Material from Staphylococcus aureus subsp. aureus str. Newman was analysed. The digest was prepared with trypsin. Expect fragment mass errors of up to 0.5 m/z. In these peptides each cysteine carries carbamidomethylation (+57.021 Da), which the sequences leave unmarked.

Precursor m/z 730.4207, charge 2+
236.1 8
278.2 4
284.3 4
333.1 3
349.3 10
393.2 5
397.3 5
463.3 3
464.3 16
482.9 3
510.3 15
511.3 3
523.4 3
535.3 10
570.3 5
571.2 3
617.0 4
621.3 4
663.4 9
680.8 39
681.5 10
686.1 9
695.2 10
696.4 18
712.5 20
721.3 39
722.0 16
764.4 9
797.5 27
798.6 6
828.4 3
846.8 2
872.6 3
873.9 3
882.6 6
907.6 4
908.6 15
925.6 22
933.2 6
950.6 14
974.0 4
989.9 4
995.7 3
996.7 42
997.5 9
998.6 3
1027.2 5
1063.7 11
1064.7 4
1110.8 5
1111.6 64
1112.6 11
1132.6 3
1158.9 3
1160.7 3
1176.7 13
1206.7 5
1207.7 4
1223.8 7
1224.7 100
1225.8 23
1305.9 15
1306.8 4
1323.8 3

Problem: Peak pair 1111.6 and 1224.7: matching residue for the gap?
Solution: A residue mass of 113.1, that of leucine or isoleucine (L/I), matches the observed gap of 113.1.

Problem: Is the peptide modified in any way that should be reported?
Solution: Yes. On the peptide: a heavy SILAC label on K2 and a heavy SILAC label on K13.

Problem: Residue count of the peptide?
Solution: It has 13 residues.

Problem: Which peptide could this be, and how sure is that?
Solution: VK(+8.01)IDAQTGEILEK(+8.01)
Estimated confidence: confident, 99%

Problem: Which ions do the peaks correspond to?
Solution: [(1224.7, "y11"), (1111.6, "y10"), (996.7, "y9"), (680.8, "y12(2+)"), (721.3, "precursor-H2O(2+)"), (797.5, "y7"), (1225.8, "y11+i"), (925.6, "y8"), (696.4, "y6"), (464.3, "b4"), (510.3, "y4"), (1305.9, "b12"), (950.6, "b9"), (1176.7, "b11"), (1112.6, "y10+i"), (1063.7, "b10"), (535.3, "b5"), (349.3, "b3"), (764.4, "b7"), (997.5, "y9+i"), (663.4, "b6"), (236.1, "b2"), (798.6, "y7+i"), (1206.7, "y11-H2O"), (397.3, "y3"), (907.6, "y8-H2O"), (1306.8, "b12+i"), (284.3, "y2"), (1064.7, "b10+i"), (463.3, "y8(2+)"), (1158.9, "b11-H2O"), (511.3, "y4+i")]

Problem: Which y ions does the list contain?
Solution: y2, y3, y4, y6, y7, y8, y9, y10, y11 and y12.

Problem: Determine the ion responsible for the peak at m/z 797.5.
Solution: m/z 797.5 is y7: the last 7 residues (TGEILEK), charge 1+.

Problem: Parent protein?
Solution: Neutral metalloproteinase (aur, A0A0H3KFC0), residues 190 to 202.

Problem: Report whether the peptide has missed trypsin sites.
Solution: Zero.